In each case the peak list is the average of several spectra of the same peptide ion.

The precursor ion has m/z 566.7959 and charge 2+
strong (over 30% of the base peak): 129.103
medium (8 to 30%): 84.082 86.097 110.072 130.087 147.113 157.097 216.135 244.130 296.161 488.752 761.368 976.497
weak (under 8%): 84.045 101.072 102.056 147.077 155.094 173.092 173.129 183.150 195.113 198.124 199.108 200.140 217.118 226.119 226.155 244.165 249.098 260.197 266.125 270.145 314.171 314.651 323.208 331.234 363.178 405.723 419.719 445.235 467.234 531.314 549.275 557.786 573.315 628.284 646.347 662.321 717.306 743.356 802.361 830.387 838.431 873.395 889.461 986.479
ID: GVSKDDAEALK 99%
Monoisotopic mass: 1131.5772 Da
Bond coverage: 8 of 10
Organism: Escherichia coli
Explained peaks:
- immonium E-H2O, 84.05
- immonium K-NH3, 84.08
- immonium L/I, 86.10
- immonium E, 102.06
- a2, 129.10
- y1-NH3, 130.09
- y1, 147.11
- b2, 157.10
- a3, 216.14
- b3-H2O, 226.12
- b3, 244.13
- y2, 260.20
- EAL-H2O internal, 296.16
- EAL internal, 314.17
- y3, 331.23
- y8^2+, 445.24
- y9^2+, 488.75
- y5, 531.31
- parent-H2O^2+, 557.79
- y6, 646.35
- y7-H2O, 743.36
- y7, 761.37
- b8, 802.36
- b9, 873.40
- y8, 889.46
- y9, 976.50
- b10, 986.48

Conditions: The specimen is from Escherichia coli. For these spectra the fragmentation method was HCD.